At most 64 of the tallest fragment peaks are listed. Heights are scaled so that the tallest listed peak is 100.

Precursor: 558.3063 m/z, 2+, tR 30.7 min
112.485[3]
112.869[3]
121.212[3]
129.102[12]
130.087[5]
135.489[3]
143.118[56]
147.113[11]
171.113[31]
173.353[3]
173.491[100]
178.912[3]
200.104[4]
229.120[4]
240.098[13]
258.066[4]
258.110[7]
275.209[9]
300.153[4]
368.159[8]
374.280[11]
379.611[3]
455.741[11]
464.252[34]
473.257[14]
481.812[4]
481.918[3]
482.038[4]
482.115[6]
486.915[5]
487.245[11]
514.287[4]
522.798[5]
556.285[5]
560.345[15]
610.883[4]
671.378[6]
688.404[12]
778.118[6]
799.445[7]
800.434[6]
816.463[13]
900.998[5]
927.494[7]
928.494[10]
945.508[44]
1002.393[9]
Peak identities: 147.113: y1, 275.209: y2, 374.280: y3, 560.345: y5, 688.404: y6, 816.463: y7, 945.508: y8, 473.257: y8(2+), 522.798: y9(2+), 171.113: b2, 300.153: b3, 556.285: b5, 129.102: y1-18, 130.087: y1-17, 671.378: y6-17, 799.445: y7-17, 927.494: y8-18, 464.252: y8-18(2+), 143.118: a2, 229.120: int(VE), 240.098: int(EQ-18), 258.110: int(EQ)
Candidates: {"AVEQQGEVKK": 0.99}
Modifications: none
Formula: C47H82N14O17
Theoretical neutral mass: 1114.5982 Da
Error: -0.2 ppm
Intensity explained: 59%
Backbone bonds with an ion: 8 of 9
From protein: Cell growth-regulating nucleolar protein (LYAR, Q9NX58)
Position in protein: 177-186
Observed mass: 1114.598 Da
Cleavage: one end was not made by the enzyme
Residues whose order the peaks leave open: G6-E7

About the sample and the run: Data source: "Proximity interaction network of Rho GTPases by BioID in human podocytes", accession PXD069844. The specimen is from Homo sapiens. Conditions of this sample: material: immortalized podocytes, streptavidin pulldown; treatment: BioID bait Rac1; genotype: wild type. The protease here was trypsin. Instrument for these spectra: Orbitrap Fusion.